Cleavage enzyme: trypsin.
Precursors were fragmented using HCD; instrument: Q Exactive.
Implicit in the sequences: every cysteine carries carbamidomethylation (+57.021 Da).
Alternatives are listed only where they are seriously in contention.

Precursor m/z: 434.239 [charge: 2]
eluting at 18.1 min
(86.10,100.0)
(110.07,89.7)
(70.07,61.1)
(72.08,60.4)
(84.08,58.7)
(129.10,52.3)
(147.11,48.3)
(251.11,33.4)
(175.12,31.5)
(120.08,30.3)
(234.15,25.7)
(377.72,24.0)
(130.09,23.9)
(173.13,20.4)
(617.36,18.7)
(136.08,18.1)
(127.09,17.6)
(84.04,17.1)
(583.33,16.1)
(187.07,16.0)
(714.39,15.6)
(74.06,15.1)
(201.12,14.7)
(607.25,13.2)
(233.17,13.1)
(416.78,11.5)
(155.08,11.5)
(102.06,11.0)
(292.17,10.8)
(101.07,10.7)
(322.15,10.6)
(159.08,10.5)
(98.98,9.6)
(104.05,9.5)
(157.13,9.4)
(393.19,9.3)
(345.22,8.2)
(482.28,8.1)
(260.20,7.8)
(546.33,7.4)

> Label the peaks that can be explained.
147.11 (y1 +K); 260.20 (y2 +L); 546.33 (y5 +ASQ); 617.36 (y6 +A); 377.72 (y7(2+) +H); 251.11 (b2 +[Acetyl]-AH); 322.15 (b3 +A); 393.19 (b4 +A); 129.10 (y1-18); 130.09 (y1-17); 84.04 (imm(Q-17)); 84.08 (imm(K-17)); 86.10 (imm(L/I)); 101.07 (imm(Q)); 110.07 (imm(H))

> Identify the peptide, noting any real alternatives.
- [Acetyl]-AHAASQLK (confident, 99%)

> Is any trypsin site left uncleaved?
Missed sites: 0.

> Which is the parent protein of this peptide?
Brain-specific ankyrin-G (ANK3, Q9WUD7), residues 2 to 9.

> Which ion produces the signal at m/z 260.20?
m/z 260.20: y2, the last 2 residues (LK), charge 1+.

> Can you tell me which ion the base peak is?
It is imm(L/I) at m/z 86.10: the immonium ion of leucine or isoleucine.